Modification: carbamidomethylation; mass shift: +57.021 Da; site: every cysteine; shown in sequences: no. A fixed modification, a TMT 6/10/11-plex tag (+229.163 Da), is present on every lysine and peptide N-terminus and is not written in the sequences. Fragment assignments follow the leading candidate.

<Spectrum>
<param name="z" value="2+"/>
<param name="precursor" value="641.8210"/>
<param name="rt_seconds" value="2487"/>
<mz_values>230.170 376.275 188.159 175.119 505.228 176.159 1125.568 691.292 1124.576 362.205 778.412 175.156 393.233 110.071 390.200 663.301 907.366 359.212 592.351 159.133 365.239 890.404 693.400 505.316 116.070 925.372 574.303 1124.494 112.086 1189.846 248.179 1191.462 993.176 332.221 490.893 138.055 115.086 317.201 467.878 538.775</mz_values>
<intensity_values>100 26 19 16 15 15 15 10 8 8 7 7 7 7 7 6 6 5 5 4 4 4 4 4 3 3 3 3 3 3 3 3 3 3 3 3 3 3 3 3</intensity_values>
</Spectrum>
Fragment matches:
376.275: y1 +K
592.351: y3 +TD
778.412: y5 +GE
390.200: b1 +C
505.228: b2 +D
691.292: b4 +GE
907.366: b6 +TD
362.205: a1
663.301: a4
230.170: intact tag
Match: CDGETDK
P(correct): 85%
Alternatives: -
Elemental formula: C46[13C]8H89N11[15N]2O20S | Mass error: -0.2 ppm | Backbone bonds with an ion: 4 of 6 | Protein: CDKN2A-interacting protein (CDKN2AIP, Q9NXV6) | Position in protein: 24-30 | Measured neutral mass: 1281.627 Da | Residues whose order the peaks leave open: G3-E4, T5-D6

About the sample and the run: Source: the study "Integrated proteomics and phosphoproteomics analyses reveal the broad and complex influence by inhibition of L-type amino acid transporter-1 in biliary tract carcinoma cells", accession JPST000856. The sample comes from Homo sapiens. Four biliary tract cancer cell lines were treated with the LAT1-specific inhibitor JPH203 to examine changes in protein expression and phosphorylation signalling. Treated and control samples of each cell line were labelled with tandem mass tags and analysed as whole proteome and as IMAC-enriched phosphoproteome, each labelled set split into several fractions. Conditions of this sample: strain: KKU-100; material: biliary tract cancer cells; extract: whole proteome. Digested with trypsin. The experiment used Q Exactive as its mass spectrometer.